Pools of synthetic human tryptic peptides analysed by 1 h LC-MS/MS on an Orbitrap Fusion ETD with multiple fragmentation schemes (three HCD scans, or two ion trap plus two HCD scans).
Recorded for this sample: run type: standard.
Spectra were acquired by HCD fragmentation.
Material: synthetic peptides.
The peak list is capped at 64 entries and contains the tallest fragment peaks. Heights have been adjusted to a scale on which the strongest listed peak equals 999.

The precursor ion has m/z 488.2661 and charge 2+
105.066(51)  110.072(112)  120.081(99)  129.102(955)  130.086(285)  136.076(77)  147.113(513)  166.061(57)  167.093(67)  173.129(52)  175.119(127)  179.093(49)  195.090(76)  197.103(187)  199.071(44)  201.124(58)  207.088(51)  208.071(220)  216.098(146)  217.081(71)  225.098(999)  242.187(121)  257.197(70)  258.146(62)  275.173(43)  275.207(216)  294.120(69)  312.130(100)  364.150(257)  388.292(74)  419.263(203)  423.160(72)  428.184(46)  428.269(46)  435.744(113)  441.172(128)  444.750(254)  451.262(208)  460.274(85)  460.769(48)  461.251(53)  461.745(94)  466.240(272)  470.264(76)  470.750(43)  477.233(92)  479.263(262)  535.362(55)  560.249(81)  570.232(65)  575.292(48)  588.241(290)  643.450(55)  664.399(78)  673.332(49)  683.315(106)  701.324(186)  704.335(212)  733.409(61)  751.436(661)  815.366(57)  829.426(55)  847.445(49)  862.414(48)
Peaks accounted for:
110.072,imm. H
120.081,imm. F
129.102,y1-H2O
130.086,y1-NH3
147.113,y1
197.103,a2
199.071,SE-H2O internal
207.088,b2-H2O
217.081,SE internal
225.098,b2
242.187,LK internal
257.197,y2-H2O
275.207,y2
294.120,b3-H2O
312.130,b3
364.150,SEF internal
388.292,y3
423.160,b4-H2O
435.744,y7-H2O++
441.172,b4
444.750,y7++
477.233,SEFL internal
479.263,precursor-H2O++
535.362,y4
560.249,a5
570.232,b5-H2O
588.241,b5
664.399,y5
673.332,a6
683.315,b6-H2O
701.324,b6
751.436,y6
829.426,b7
Best candidate: SHSEFLKK, firm
PTMs: none | Chemical formula: C44H70N12O13 | Calculated monoisotopic mass: 974.5185 Da | Error: -0.9 ppm | Observed mass: 974.518 Da | Order taken from the database: none